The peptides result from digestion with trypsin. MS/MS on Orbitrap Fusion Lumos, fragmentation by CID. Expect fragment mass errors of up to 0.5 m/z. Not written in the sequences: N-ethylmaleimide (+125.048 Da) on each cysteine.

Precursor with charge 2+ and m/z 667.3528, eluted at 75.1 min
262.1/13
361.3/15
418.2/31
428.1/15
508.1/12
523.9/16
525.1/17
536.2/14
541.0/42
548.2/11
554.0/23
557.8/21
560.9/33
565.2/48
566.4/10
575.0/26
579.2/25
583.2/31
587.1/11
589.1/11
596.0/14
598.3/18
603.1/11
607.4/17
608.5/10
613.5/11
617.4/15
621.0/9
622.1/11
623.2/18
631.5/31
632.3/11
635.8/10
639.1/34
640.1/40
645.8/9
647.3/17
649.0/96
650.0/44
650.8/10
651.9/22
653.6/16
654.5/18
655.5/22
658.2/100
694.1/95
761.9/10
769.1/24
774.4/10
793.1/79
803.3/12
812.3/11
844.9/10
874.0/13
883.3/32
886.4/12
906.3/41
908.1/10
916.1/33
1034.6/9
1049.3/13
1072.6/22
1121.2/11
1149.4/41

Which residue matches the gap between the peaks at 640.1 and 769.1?
The interval measures 129.0 and matches glutamate (E), residue mass 129.0.

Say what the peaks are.
ion	m/z
y2+	262.1
y4+	418.2
y5+	565.2
y6+	694.1
y7+	793.1
y8+	906.3
y9+	1034.6
y10+	1149.4
b4+	428.1
b5+	541.0
b6+	640.1
b7+	769.1
b8+	916.1
b10+	1072.6
b6-H2O+	622.1
prec-H2O++	658.2
y5+ iso1	566.4

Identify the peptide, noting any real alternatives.
AIDQLVEFGVDK [almost certain, 99%]